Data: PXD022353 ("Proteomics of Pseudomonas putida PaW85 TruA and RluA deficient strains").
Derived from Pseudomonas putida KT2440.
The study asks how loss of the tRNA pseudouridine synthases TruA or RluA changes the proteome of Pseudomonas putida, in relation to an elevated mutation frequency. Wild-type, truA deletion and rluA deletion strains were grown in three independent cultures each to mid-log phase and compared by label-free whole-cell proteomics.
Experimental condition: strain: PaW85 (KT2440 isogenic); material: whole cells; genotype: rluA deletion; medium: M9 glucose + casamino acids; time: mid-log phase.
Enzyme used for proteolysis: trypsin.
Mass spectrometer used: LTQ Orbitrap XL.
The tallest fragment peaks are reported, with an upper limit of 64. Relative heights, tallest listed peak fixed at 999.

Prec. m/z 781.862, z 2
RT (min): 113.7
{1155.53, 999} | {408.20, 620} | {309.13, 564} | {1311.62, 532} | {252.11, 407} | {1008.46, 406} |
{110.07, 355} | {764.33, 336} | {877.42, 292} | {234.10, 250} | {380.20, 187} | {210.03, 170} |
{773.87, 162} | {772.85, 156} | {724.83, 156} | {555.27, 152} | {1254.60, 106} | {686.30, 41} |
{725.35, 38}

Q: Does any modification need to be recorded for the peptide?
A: Yep: carbamidomethylation on C13.

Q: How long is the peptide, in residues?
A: A total of 14 residues.

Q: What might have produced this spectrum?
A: GGHGVFMLTAEQC(+57.02)R
Reliability: 99%

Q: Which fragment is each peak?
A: {"immonium H": 110.07, "b3-H2O": 234.10, "b3": 252.11, "b4": 309.13, "a5": 380.20, "b5": 408.20, "b6": 555.27, "b7": 686.30, "y12++": 724.83, "y6": 764.33, "parent-H2O++": 772.85, "y7": 877.42, "y8": 1008.46, "y9": 1155.53, "y10": 1254.60, "y11": 1311.62}

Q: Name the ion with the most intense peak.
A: The identity of the m/z 1155.53 peak is y9: the last 9 residues (FMLTAEQCR), charge 1+.